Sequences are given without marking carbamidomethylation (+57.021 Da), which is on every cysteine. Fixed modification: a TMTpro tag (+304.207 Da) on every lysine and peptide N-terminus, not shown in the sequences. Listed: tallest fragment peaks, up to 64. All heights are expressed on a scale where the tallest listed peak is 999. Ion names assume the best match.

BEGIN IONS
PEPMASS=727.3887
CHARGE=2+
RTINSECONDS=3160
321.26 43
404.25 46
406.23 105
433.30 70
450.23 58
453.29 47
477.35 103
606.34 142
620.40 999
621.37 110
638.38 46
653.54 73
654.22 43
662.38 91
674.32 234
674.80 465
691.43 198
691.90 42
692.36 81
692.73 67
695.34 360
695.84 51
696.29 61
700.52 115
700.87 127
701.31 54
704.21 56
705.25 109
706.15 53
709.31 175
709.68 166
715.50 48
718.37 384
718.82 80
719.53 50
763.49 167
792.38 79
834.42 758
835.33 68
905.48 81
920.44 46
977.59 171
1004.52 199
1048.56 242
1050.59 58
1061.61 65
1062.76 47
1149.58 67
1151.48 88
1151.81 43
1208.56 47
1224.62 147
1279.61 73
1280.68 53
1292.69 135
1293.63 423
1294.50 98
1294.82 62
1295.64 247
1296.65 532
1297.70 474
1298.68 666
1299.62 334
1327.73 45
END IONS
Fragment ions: y4 at 450.23 | y6 +AV at 620.40 | y8 +GD at 792.38 | y9 +Q at 920.44 | y10 +G at 977.59 | y11 +A at 1048.56 | b1 +T at 406.23 | b2 +A at 477.35 | b4 +GQ at 662.38 | b6 +GD at 834.42 | b7 +A at 905.48 | b8 +V at 1004.52 | b10 +FG at 1208.56 | b11 +A at 1279.61 | y4-NH3 at 433.30 | a5 at 691.43 | parent-H2O²⁺ at 718.37 | y6 13C at 621.37 | b6 13C at 835.33 | b11 13C at 1280.68
Sequences that fit:
#1 TAGQGDAVFGAR, very high
Mods: only the fixed ones
Monoisotopic mass: 1452.7646 Da
Error: -1.2 ppm
Explained intensity: 38%
Cleavages seen: 9 of 11
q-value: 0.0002
Species: Streptomyces formicae

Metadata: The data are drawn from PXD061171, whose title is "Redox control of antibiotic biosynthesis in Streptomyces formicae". Derived from Streptomyces formicae. The sample: material: whole-cell biomass; medium: SFM agar; time: 5 days growth. Proteins were digested with trypsin. Spectra were acquired by CID fragmentation; the instrument was Orbitrap Eclipse. Fragment m/z values are accurate only to about 0.5.